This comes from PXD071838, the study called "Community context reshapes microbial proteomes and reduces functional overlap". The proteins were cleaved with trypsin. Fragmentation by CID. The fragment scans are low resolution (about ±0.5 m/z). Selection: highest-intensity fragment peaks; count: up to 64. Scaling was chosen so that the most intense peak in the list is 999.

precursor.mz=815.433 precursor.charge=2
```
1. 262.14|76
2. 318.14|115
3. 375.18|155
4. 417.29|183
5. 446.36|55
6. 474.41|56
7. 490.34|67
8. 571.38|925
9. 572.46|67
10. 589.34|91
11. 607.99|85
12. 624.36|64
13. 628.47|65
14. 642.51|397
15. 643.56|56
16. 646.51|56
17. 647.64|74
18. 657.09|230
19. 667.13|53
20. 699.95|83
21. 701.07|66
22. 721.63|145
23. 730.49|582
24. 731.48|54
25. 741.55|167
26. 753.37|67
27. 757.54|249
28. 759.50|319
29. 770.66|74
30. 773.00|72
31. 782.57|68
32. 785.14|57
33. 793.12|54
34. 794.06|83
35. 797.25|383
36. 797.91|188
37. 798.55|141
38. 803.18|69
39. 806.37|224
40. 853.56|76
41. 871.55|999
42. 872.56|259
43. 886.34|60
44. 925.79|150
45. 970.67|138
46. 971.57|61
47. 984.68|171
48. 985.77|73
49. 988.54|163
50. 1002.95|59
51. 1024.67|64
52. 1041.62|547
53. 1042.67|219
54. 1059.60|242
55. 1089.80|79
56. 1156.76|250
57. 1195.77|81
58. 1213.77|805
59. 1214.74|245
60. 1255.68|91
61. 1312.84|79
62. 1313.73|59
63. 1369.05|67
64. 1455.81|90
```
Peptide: VAFVGDGINDAPVLSR
Estimated confidence: 99%
Chemical formula: C72H116N20O23; Bond coverage: 13 of 15; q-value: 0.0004; Taxon: Butyrivibrio fibrisolvens; Neutral mass: 1628.851 Da; Residues the ladder does not order: V1-A2, P12-V13
Matched peaks: y2 262.14 | b3 318.14 | y3 375.18 | b4 417.29 | a5 446.36 | y5 or b6-18 571.38 | b6 589.34 | b7-18 628.47 | y6 642.51 | y6 iso1 643.56 | b7 646.51 | y13(2+) 657.09 | y14-18(2+) 721.63 | y14(2+) 730.49 | b8-18 741.55 | y7 757.54 | b8 759.50 | precursor-18(2+) 806.37 | y8-18 853.56 | y8 871.55 | y8 iso1 872.56 | b10-18 970.67 | y9 984.68 | y9 iso1 985.77 | b10 988.54 | y10-17 1024.67 | y10 1041.62 | y10 iso1 1042.67 | b11 1059.60 | y11 1156.76 | y12-18 1195.77 | y12 1213.77 | y12 iso1 1214.74 | b13 1255.68 | y13 1312.84 | y13 iso1 1313.73 | b15 1455.81